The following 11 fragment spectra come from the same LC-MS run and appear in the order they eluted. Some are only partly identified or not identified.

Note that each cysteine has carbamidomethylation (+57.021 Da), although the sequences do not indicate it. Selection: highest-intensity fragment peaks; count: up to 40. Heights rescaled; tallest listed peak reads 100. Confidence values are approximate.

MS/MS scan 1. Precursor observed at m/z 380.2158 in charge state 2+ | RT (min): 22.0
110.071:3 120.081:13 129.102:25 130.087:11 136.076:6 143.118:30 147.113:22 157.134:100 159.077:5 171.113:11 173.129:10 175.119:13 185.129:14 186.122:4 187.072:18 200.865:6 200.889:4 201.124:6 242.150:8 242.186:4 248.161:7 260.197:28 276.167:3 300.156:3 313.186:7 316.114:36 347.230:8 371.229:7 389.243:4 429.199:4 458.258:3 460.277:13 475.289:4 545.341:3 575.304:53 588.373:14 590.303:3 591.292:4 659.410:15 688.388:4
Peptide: AIDAELK, probability 95%
Source protein: Apolipophorin (GEV33_014302, A0A8J6LD42)
Ions assigned: 147.11 y_1; 260.20 y_2; 389.24 y_3; 460.28 y_4; 575.30 y_5; 688.39 y_6; 185.13 b_2; 300.16 b_3; 129.10 y_1-H2O; 130.09 y_1-NH3; 242.19 y_2-H2O; 371.23 y_3-H2O; 157.13 a_2; 159.08 internal DA-CO; 187.07 internal DA; 316.11 internal DAE; 429.20 internal IDAE

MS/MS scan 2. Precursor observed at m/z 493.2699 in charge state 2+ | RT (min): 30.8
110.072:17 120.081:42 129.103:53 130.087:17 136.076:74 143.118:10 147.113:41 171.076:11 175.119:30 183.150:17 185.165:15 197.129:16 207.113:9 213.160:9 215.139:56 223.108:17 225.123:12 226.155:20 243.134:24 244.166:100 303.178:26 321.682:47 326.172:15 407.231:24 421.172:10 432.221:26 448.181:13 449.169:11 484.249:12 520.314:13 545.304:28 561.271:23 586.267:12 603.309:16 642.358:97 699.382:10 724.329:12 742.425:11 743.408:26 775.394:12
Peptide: ELTPIEQR, probability 98%
Source protein: Apolipophorin (GEV33_014302, A0A8J6LD42)
Ions assigned: 175.12 y_1; 303.18 y_2; 432.22 y_3; 545.30 y_4; 642.36 y_5; 321.68 y_5++; 743.41 y_6; 243.13 b_2; 225.12 b_2-H2O; 326.17 b_3-H2O; 215.14 a_2

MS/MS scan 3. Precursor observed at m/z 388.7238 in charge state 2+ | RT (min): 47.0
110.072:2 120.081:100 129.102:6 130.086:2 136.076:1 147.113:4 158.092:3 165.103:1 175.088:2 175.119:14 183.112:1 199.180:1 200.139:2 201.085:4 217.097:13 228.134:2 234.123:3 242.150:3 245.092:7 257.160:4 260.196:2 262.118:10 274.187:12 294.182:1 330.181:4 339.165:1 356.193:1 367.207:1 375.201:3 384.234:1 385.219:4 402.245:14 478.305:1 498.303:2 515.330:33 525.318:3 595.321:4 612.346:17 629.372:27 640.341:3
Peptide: NFILGGR, probability 35%
Ions assigned: 175.12 y_1; 402.25 y_4; 515.33 y_5; 262.12 b_2; 375.20 b_3; 158.09 y_1-NH3; 384.23 y_4-H2O; 385.22 y_4-NH3; 498.30 y_5-NH3; 245.09 b_2-NH3; 234.12 a_2; 228.13 internal LGG; 120.08 imm(F)

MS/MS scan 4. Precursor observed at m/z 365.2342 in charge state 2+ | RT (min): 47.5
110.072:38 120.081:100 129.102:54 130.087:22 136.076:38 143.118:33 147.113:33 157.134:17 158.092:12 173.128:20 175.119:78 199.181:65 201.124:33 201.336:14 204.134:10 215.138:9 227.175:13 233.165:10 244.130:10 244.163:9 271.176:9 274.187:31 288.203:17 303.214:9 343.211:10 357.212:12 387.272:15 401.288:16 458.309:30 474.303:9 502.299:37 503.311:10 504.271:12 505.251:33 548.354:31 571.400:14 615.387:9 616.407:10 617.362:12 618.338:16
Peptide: GTAVLIR, probability 75%
Ions assigned: 175.12 y_1; 288.20 y_2; 401.29 y_3; 571.40 y_5; 158.09 y_1-NH3; 271.18 y_2-NH3

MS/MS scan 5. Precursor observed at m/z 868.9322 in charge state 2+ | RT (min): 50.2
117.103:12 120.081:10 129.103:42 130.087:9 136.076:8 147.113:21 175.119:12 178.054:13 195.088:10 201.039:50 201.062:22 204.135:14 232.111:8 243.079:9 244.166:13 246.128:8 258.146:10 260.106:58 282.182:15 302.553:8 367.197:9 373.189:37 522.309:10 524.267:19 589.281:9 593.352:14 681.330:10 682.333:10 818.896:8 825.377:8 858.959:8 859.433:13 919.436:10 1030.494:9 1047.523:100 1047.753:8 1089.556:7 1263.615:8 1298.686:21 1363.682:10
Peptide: unassigned

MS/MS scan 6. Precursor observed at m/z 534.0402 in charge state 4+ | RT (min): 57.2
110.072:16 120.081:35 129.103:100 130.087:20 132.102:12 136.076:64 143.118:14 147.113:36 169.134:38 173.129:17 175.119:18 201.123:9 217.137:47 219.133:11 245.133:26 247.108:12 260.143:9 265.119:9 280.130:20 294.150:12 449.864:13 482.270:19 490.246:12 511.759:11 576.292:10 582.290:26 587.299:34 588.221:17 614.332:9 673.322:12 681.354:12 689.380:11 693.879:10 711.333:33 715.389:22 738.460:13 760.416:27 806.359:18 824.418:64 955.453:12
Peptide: no confident match

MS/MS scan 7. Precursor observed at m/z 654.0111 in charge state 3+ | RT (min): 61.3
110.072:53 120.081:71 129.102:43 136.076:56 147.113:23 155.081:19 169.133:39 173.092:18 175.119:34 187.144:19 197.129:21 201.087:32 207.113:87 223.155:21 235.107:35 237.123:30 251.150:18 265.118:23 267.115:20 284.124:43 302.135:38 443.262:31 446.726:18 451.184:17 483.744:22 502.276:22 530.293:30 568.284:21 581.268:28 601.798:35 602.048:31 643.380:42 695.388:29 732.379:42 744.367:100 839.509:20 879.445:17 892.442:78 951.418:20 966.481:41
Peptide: VSAGHEPGTDLGPVISPQAK, probability 90%
Source protein: Probable methylmalonate-semialdehyde/malonate-semialdehyde dehydrogenase [acylating], mitochondrial (GEV33_009375, A0A8J6H7I0)
Ions assigned: 147.11 y_1; 443.26 y_4; 530.29 y_5; 643.38 y_6; 581.27 b_6; 951.42 b_10; 129.10 y_1-H2O; 110.07 imm(H)

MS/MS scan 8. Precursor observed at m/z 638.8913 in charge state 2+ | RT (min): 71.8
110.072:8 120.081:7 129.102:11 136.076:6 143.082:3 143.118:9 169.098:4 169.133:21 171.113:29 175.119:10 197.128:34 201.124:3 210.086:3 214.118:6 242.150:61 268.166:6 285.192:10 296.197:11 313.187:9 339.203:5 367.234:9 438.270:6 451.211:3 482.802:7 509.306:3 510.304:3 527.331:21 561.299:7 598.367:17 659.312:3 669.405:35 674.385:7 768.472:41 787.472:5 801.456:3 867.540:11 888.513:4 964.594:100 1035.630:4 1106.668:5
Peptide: VAAAPVVAAPALAR, probability 99%
Source protein: Uncharacterized protein (GEV33_006682, A0A8J6HK45)
Ions assigned: 175.12 y_1; 527.33 y_5; 598.37 y_6; 669.41 y_7; 768.47 y_8; 867.54 y_9; 964.59 y_10; 482.80 y_10++; 1035.63 y_11; 1106.67 y_12; 171.11 b_2; 242.15 b_3; 313.19 b_4; 509.31 b_6; 510.30 y_5-NH3; 143.12 a_2; 285.19 a_4; 143.08 internal AA; 169.10 internal AP; 169.13 internal PV-CO; 197.13 internal PV; 214.12 internal AAA; 268.17 internal APV; 296.20 internal PVV; 339.20 internal AAPV; 367.23 internal APVV; 438.27 internal PVVAA

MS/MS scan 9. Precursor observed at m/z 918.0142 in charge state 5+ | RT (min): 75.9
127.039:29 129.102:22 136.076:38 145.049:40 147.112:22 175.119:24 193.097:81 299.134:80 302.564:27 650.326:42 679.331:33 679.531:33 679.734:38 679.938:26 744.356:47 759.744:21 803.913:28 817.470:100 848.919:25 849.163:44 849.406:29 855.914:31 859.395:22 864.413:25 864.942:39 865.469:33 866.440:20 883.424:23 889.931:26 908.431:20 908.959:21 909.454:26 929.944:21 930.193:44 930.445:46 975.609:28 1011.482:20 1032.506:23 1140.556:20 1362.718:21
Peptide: no confident match

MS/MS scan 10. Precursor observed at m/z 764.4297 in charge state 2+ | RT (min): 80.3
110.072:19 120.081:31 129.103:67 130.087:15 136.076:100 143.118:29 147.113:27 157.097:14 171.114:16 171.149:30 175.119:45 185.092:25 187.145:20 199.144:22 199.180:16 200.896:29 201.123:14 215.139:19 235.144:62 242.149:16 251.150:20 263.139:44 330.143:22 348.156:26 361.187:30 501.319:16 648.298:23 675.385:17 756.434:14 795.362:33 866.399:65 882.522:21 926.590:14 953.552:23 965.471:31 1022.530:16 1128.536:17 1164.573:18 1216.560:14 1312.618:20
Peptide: ILENGNLVINSVSR, probability 50%
Ions assigned: 175.12 y_1; 675.39 y_6; 756.43 y_7-H2O; 199.18 a_2

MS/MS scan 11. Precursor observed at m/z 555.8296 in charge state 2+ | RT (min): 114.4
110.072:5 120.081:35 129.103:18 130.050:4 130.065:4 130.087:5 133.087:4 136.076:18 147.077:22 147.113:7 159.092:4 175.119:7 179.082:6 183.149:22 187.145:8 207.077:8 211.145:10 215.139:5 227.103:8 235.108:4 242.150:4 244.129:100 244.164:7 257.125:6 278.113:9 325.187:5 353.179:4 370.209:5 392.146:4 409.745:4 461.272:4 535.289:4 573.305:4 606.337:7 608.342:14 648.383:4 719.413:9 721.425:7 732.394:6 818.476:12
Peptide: IGPGGLINLEK, probability 60%
Ions assigned: 147.11 y_1; 325.19 b_4; 129.10 y_1-H2O; 130.09 y_1-NH3; 818.48 b_9-NH3

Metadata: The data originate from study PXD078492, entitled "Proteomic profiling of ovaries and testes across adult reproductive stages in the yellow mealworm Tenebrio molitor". Material from Tenebrio molitor was analysed. The study profiles the proteomes of adult yellow mealworm gonads to follow reproductive ageing. Ovaries and testes were taken from one eclosion cohort at 1, 20 and 50 days after eclosion: newly emerged adults, peak oviposition and post-peak. Conditions of this sample: material: ovary; time: 1 days post-eclosion. Protein cleavage by trypsin. For these measurements the instrument was Q Exactive HF and fragmentation was done by HCD.